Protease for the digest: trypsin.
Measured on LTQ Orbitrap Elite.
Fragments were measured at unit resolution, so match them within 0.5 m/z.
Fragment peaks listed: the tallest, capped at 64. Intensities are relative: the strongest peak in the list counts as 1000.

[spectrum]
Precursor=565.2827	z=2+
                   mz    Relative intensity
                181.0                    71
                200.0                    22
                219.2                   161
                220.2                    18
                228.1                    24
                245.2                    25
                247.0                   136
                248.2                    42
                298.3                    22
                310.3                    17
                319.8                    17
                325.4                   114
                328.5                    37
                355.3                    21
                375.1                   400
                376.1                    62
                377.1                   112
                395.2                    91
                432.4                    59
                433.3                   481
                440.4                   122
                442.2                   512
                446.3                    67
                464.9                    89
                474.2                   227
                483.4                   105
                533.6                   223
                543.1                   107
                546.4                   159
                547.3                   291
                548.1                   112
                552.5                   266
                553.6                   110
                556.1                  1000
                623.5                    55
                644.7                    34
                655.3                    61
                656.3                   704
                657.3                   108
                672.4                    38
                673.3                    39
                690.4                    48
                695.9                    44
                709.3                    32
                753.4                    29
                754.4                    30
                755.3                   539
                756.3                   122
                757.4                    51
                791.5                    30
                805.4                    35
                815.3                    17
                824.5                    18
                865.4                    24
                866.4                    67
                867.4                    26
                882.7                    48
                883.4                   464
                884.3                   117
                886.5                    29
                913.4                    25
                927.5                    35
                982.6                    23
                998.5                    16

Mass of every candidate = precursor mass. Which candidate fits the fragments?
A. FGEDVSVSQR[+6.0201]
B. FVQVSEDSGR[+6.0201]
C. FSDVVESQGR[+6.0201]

FVQVSEDSGR[+6.0201], labeled B.

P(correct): 99%
Labelled peaks: 181.0 = y1; 325.4 = y3; 440.4 = y4; 656.3 = y6; 755.3 = y7; 883.4 = y8; 442.2 = y8(2+); 982.6 = y9; 247.0 = b2; 375.1 = b3; 474.2 = b4; 690.4 = b6; 805.4 = b7; 865.4 = y8-H2O; 866.4 = y8-NH3; 433.3 = y8-H2O(2+); 672.4 = b6-H2O; 673.3 = b6-NH3; 219.2 = a2; 446.3 = a4; 556.1 = precursor-H2O(2+); 376.1 = b3 M+1; 657.3 = y6 M+1; 756.3 = y7 M+1; 867.4 = y8-NH3 M+1; 884.3 = y8 M+1